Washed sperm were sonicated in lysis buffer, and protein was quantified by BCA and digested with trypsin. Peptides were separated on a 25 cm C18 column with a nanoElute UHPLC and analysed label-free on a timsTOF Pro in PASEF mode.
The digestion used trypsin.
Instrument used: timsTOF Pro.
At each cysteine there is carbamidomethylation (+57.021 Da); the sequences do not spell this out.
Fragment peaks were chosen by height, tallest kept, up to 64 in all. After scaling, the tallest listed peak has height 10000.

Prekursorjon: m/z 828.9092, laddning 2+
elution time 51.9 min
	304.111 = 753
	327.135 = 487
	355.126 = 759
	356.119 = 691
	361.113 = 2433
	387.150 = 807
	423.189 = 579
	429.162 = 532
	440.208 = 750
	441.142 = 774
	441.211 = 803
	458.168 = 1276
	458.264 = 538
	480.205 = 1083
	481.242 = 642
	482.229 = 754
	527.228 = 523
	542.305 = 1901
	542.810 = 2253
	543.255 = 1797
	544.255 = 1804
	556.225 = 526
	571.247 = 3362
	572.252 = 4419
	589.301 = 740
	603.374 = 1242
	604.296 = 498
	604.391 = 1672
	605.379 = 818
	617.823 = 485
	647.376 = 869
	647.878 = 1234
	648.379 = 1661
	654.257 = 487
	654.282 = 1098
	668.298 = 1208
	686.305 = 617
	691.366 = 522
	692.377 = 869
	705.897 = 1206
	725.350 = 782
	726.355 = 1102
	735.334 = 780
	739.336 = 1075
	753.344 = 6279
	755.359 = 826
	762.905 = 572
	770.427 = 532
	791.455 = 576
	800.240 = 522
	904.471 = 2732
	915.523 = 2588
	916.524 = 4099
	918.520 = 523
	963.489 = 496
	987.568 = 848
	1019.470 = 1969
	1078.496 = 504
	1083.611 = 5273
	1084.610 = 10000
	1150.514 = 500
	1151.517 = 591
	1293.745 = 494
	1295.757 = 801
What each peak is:
753.344,b7
904.471,y8
654.282,b6
480.205,y4
725.350,a7
735.334,b7-H2O
423.189,y3
963.489,b9
617.823,b12^2
Ranking:
1) THTQDAVPLTLGQEF 75%
2) another sequence or form 25%
Measured neutral mass: 1655.804 Da